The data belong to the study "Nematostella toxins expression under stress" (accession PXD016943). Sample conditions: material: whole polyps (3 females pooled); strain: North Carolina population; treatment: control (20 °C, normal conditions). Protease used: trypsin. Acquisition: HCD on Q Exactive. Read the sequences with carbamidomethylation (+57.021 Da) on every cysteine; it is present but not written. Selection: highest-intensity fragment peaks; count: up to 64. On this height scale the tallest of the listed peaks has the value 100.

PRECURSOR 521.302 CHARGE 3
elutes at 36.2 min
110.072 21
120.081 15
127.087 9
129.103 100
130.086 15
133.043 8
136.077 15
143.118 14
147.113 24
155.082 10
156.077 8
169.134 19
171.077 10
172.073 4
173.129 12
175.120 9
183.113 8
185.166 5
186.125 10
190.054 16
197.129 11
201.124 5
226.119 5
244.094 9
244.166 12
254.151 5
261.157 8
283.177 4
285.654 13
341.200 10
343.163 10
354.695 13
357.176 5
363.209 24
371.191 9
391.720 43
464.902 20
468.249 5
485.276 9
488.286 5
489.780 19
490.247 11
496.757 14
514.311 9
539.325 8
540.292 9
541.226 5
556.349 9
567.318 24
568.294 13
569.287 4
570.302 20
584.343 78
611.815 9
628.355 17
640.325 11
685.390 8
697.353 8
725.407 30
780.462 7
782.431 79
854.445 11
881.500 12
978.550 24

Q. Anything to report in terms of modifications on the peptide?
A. No.

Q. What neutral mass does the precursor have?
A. 1560.884 Da, the result of (m/z minus 1.00728) times 3.

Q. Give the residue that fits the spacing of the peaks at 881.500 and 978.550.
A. The interval measures 97.050 and matches proline (P), residue mass 97.053.

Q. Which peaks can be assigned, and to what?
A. [(147.113, "y1"), (244.166, "y2"), (514.311, "y4"), (628.355, "y5"), (725.407, "y6"), (363.209, "y6 2+"), (782.431, "y7"), (391.720, "y7 2+"), (881.500, "y8"), (978.550, "y9"), (489.780, "y9 2+"), (485.276, "b4"), (584.343, "b5"), (341.200, "b6 2+"), (780.462, "b7"), (129.103, "y1-H2O"), (130.086, "y1-NH3"), (354.695, "y6-NH3 2+"), (468.249, "b4-NH3"), (567.318, "b5-NH3"), (556.349, "a5"), (127.087, "int(GP-CO)"), (155.082, "int(GP)"), (169.134, "int(VP-CO)"), (197.129, "int(VP)"), (244.094, "int(EN)"), (254.151, "int(PVG)"), (343.163, "int(ENV)"), (357.176, "int(IEN)")]

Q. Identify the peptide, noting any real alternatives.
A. KIENVPVGPNNRPK (confidence 99%)

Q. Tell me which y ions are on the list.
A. y1, y2, y4, y5, y6, y7, y8 and y9.

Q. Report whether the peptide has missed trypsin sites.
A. 1, namely after K1.

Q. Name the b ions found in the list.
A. b4, b5, b6 and b7.

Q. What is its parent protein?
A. Peptidyl-prolyl cis-trans isomerase (NEMVEDRAFT_v1g165372, A7S1Q9), residues 150 to 163.